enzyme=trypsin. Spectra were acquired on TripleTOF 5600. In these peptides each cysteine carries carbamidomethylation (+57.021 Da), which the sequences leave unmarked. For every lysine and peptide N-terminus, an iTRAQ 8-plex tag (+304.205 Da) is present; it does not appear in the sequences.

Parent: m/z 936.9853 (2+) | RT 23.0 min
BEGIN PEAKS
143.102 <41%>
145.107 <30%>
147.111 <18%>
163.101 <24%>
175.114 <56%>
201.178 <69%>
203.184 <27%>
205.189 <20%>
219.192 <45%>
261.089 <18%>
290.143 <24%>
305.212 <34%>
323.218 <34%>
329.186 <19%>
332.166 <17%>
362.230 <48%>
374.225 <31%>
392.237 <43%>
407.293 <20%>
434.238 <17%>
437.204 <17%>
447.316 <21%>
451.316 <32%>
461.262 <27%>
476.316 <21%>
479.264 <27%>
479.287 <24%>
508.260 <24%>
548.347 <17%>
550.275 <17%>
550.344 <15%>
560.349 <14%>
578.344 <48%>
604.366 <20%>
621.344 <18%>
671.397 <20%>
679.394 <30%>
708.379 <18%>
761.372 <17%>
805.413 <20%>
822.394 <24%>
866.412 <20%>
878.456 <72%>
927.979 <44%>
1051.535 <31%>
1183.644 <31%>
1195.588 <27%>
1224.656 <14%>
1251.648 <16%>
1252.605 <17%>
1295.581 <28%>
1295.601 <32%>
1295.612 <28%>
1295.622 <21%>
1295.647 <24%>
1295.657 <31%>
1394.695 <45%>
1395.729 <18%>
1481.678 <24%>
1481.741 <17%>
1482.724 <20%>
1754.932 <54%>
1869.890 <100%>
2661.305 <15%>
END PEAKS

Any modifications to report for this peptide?
Nope.

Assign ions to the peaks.
290.143 is y2 +DR; 508.260 is y4 +AF; 621.344 is y5 +L; 708.379 is y6 +S; 822.394 is y7 +N; 1295.622 is y12; 1394.695 is y13 +V; 1481.741 is y14 +S; 578.344 is b3 +SSV; 679.394 is b4 +T; 461.262 is b2-H2O; 550.344 is a3; 927.979 is parent-H2O 2+; 305.212 is intact tag

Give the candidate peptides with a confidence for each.
SSVTGSDINSLAFDR, 0.99

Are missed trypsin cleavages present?
No missed cleavages.

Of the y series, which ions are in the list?
y2, y4, y5, y6, y7, y12, y13 and y14.

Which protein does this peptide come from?
PUM-HD domain-containing protein (Ahy_B08g092526, A0A444Y426), residues 426 to 440; number of other genes with the same peptide: 1.

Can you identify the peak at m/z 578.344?
m/z 578.344 is labelled b3, which refers to the first 3 residues (SSV), charge 1+.